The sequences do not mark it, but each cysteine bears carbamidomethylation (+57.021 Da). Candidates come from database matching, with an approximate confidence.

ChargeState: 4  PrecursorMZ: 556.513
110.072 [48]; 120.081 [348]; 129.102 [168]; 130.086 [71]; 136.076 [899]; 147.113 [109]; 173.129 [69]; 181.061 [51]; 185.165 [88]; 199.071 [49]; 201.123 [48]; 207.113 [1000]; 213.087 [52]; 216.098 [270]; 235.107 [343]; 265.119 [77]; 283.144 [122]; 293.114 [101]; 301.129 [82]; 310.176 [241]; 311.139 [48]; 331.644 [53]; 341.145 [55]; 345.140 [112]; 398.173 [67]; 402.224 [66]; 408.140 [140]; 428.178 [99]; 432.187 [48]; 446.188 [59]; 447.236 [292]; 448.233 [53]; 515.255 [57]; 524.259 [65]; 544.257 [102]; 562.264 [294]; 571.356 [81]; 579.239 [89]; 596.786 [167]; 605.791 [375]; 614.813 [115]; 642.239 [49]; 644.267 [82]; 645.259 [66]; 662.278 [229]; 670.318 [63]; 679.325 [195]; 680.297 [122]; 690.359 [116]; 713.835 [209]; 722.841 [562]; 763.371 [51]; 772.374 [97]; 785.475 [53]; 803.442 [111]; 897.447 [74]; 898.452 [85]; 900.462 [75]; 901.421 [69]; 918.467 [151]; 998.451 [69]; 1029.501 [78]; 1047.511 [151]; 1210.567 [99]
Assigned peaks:
- y1 +K, 147.113
- y2 +Y, 310.176
- y3 +H, 447.236
- y4 +N[+0.9840], 562.264
- y5 +K, 690.359
- y6 +L, 803.442
- y6^2, 402.224
- y7 +D, 918.467
- y8 +E, 1047.511
- y8^2, 524.259
- y9 +Y, 1210.567
- y9^2, 605.791
- y10^2 +F, 679.325
- y11^2 +S, 722.841
- y12^2 +V, 772.374
- y12^3, 515.255
- b2 +AY, 235.107
- b5 +SQE, 579.239
- y1-H2O, 129.102
- y1-NH3, 130.086
- y7-H2O, 900.462
- y8-H2O, 1029.501
- y9-H2O^2, 596.786
- y10-H2O^2, 670.318
- y11-H2O^2, 713.835
- y12-H2O^2, 763.371
- b4-H2O, 432.187
- b6-H2O, 662.278
- a2, 207.113
- TV-CO internal, 173.129
- TV internal, 201.123
- SQ internal, 216.098
- YE-CO internal, 265.119
- FY-CO internal, 283.144
- YE internal, 293.114
- HY internal, 301.129
- FY internal, 311.139
- SQE internal, 345.140
- SFY internal, 398.173
- YED internal, 408.140
- SQET internal, 446.188
- imm H, 110.072
- imm F, 120.081
- imm Y, 136.076
Candidate peptides:
1) AYSQETVSFYEDLKN[+0.9840]HYK (confidence 0.99)
PTMs: deamidation on N15; Share of listed intensity explained: 85%; Backbone bonds with an ion: 14 of 17; Protein: Multiple inositol polyphosphate phosphatase 1 (MINPP1, Q9UNW1); Residues: 446-463; Order taken from the database: A1-Y2, S3-E5

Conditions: The sample comes from Homo sapiens. Fragmentation = HCD.